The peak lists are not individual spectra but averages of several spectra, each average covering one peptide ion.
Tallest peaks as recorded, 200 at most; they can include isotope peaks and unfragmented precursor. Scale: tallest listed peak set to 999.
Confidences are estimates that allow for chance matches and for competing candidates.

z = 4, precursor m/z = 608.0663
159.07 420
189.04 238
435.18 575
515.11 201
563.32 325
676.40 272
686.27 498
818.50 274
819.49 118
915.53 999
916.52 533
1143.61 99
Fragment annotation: y3 +PYR = 435.18; y4 +K = 563.32; y5 +L = 676.40; y7 +AA = 818.50; y8 +P = 915.53; y10 +EV = 1143.61; y17 3+ = 686.27; b2 +GM = 189.04; immonium W = 159.07; y7 M+1 = 819.49; y8 M+1 = 916.52
Ranking:
  GMNAWLFVHTEEVPAALKPYR - 90%
Formula: C113H169N29O29S
Calculated mass: 2428.2362 Da
Intensity explained: 96%
Cleavages seen: 8 of 20

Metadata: Source organism: Zea mays. MS2 fragmentation method: HCD. Fragment masses are of low resolution, good to about 0.5 m/z.